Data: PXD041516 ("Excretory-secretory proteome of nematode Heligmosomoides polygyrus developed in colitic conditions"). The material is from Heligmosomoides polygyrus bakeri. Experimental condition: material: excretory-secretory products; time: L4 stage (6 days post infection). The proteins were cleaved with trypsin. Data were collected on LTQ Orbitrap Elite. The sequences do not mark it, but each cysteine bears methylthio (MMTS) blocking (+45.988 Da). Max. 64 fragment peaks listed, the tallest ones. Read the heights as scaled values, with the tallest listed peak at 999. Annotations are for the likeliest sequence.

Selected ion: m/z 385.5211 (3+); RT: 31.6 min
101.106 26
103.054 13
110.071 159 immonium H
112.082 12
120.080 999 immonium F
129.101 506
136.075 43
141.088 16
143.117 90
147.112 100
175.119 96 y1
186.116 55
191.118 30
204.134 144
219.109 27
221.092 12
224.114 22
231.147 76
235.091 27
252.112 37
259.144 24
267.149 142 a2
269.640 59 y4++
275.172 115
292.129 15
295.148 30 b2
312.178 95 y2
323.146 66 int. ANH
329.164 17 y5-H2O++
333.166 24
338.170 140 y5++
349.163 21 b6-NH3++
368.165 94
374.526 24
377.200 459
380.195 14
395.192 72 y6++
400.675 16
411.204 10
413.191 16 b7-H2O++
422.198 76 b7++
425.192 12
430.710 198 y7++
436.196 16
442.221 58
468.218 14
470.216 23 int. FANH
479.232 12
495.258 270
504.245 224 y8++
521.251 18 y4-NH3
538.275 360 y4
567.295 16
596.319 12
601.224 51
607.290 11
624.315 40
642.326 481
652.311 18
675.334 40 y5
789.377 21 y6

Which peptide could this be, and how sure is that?
FFANHPEHR
Match probability: 99%